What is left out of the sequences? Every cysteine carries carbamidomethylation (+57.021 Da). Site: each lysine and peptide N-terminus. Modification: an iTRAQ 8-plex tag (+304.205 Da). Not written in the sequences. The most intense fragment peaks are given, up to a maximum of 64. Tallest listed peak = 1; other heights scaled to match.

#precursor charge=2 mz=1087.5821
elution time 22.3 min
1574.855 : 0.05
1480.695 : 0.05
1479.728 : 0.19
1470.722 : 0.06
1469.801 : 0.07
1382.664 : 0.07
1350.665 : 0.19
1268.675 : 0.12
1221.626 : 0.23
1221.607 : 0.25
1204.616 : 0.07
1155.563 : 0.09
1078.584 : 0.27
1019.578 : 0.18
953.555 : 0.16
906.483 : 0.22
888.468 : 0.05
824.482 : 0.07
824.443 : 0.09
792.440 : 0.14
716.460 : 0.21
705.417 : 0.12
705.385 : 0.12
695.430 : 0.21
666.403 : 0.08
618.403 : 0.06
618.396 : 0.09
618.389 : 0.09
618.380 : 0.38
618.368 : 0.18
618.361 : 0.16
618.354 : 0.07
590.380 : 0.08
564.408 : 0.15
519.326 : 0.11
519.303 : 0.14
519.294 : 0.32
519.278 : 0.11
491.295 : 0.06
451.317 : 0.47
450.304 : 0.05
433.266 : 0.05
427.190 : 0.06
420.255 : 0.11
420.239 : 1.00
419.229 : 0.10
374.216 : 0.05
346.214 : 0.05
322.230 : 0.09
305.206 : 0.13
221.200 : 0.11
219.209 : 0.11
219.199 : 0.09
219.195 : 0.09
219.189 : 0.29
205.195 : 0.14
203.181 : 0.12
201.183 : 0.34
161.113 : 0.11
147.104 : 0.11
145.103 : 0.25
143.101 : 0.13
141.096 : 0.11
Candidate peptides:
1. DVVSSNLSDEEMLK (confidence 99%)
Mods: only the fixed ones
Calculated monoisotopic mass: 2173.1398 Da
Matched intensity: 45%
Residues whose order the peaks leave open: S8-D9
Fragment annotation:
* 420.239 = b1
* 451.317 = y1
* 618.380 = b3
* 1078.584 = precursor-H2O²⁺
* 1221.626 = b9
* 906.483 = b6
* 695.430 = y3
* 1479.728 = b11
* 1350.665 = b10
* 1019.578 = b7
* 564.408 = y2
* 519.303 = b2
* 792.440 = b5
* 705.417 = b4
* 1268.675 = y8
* 590.380 = a3
* 824.482 = y4
* 1204.616 = b9-NH3
* 888.468 = b6-H2O

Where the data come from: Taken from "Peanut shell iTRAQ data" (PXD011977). Derived from Arachis hypogaea. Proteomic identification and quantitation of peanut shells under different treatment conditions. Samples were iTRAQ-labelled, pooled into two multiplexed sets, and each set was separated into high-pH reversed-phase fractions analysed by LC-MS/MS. Sample conditions: run type: fraction series; material: shell; extract: high-pH reversed-phase peptide fraction; itraq channels: mixed treatment conditions. Digestion was done with trypsin. The data come from TripleTOF 5600.